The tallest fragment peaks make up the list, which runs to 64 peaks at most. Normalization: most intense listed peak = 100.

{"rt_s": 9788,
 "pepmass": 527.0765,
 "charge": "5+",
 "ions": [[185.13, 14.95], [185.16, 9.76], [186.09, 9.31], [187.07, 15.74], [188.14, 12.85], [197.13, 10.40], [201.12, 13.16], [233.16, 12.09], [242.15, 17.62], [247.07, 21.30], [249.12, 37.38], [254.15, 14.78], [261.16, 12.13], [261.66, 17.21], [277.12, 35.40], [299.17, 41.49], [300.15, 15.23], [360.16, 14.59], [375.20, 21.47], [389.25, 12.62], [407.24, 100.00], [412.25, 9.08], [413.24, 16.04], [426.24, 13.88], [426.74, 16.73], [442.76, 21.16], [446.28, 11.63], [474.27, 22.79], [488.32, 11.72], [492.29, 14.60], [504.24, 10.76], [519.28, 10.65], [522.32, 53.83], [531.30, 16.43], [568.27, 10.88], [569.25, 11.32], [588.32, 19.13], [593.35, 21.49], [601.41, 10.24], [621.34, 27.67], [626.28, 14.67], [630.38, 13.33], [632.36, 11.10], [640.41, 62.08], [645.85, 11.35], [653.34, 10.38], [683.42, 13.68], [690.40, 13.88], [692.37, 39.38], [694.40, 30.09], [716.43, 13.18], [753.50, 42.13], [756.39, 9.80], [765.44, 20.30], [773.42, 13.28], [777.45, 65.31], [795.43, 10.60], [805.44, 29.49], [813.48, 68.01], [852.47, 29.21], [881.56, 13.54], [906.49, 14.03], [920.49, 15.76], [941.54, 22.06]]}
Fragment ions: 522.32: y4 | 261.66: y4++ | 593.35: y5 | 694.40: y6 | 765.44: y7 | 852.47: y8 | 426.74: y8++ | 519.28: y10++ | 645.85: y13++ | 261.16: b2 | 375.20: b3 | 474.27: b4 | 773.42: b7 | 906.49: y9-NH3 | 756.39: b7-NH3 | 233.16: a2 | 446.28: a4 | 254.15: GPV internal | 569.25: PVDEQ internal | 626.28: PVDEQG internal
Top hit: IFNVLGEPVDEQGPVNASATAPIHR
Estimated confidence: high
Mods: none; Cleavages seen: 11 of 24; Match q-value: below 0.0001; Order not fixed by the main ion series: I1-F2, L5-E7, P8-Q12, G13-V15, N16-A17, P22-R25

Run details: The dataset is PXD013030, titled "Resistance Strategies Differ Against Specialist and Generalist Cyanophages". Recorded for this sample: organism: Synechococcus; treatment: cyanophage infection. Digestion of the proteins employed trypsin. The measurements used Q Exactive as the mass spectrometer and HCD for fragmentation.